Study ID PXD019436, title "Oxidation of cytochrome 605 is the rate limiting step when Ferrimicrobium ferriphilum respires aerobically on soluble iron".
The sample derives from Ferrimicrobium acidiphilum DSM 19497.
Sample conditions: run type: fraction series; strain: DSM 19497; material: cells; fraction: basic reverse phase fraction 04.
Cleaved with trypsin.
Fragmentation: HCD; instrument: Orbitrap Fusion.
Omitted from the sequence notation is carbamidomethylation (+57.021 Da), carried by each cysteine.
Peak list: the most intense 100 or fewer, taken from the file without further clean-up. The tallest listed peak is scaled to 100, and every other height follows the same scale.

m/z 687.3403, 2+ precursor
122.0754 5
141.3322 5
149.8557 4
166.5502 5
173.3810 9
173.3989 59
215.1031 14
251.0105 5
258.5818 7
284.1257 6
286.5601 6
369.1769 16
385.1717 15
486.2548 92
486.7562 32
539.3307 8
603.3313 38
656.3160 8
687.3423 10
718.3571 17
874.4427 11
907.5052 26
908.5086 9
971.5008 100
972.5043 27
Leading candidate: VDSTPGVDPIAM(+15.99)R (prob. 90%)
Chemical formula: C57H96N16O21S | Calculated mass: 1372.6657 Da | Bond coverage: 5 of 12 | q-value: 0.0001 | Species: Ferrimicrobium acidiphilum | Measured neutral mass: 1372.666 Da | Order not shown by the fragments: V1-D2, S3-T4, G6-V7, P9-R13
Ion assignments: b2 = 215.1031 | b3-H2O = 284.1257 | int. PGVD = 369.1769 | b4-H2O = 385.1717 | y9++ = 486.2548 | y9++ M+1 = 486.7562 | y5-CH4SO = 539.3307 | y5 = 603.3313 | p++ = 687.3423 | y6 = 718.3571 | y8 = 874.4427 | y9-CH4SO = 907.5052 | y9-CH4SO M+1 = 908.5086 | y9 = 971.5008 | y9 M+1 = 972.5043